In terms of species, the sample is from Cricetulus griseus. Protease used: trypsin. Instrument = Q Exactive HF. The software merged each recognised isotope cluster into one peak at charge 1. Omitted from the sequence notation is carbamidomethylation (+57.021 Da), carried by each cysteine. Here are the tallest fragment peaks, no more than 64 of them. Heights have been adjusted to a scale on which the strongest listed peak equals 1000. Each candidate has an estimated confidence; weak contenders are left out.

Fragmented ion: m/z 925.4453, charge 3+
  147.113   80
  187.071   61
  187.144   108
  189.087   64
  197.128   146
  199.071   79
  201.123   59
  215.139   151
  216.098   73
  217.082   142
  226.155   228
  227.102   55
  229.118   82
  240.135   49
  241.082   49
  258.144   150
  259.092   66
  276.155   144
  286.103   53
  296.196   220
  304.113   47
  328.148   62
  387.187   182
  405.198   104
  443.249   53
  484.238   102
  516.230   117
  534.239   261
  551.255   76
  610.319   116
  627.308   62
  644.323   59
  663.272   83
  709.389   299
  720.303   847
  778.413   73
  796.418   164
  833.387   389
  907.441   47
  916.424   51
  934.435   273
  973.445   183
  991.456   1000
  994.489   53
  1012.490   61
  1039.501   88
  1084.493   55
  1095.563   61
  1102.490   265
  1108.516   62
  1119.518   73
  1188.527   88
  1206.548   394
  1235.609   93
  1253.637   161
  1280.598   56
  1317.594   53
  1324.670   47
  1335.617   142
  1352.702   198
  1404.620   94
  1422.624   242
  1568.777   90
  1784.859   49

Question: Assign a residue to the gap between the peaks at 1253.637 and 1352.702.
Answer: The observed gap, 99.065, agrees with the residue mass of valine (V), 99.068.

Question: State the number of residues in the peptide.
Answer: Residues: 26.

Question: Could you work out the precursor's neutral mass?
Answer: 2773.314 Da, from (m/z − 1.00728) × 3.

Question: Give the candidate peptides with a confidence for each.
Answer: LTVENSPKPETGVSESQGTLGEEEEK (prob. 99%)

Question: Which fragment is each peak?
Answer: 147.113 [y1]; 276.155 [y2]; 405.198 [y3]; 534.239 [y4]; 720.303 [y6]; 833.387 [y7]; 934.435 [y8]; 991.456 [y9]; 1119.518 [y10]; 1206.548 [y11]; 1422.624 [y13]; 1280.598 [y24++]; 215.139 [b2]; 443.249 [b4]; 644.323 [b6]; 1095.563 [b10]; 1253.637 [b12]; 1352.702 [b13]; 1568.777 [b15]; 258.144 [y2-H2O]; 387.187 [y3-H2O]; 516.230 [y4-H2O]; 916.424 [y8-H2O]; 973.445 [y9-H2O]; 1102.490 [y10-NH3]; 551.255 [y10-H2O++]; 1188.527 [y11-H2O]; 1404.620 [y13-H2O]; 197.128 [b2-H2O]; 296.196 [b3-H2O]; 187.144 [a2]; 187.071 [internal-GE]; 189.087 [internal-SE-CO]; 199.071 [internal-SE-H2O]; 201.123 [internal-TV]; 216.098 [internal-SQ]; 217.082 [internal-SE]; 226.155 [internal-PK]; 227.102 [internal-PE]; 229.118 [internal-VE]; 241.082 [internal-EE-H2O]; 259.092 [internal-EE]; 286.103 [internal-SES-H2O]; 304.113 [internal-SES]; 328.148 [internal-PET]; 484.238 [internal-PETGV]; 610.319 [internal-PKPETG]

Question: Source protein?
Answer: Density-regulated protein (Denr, A0A8C2N3T0), residues 68 to 93 (other genes whose proteins hold it: 2).

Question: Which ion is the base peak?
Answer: The ion y9 accounts for m/z 991.456: the last 9 residues (GTLGEEEEK), charge 1+.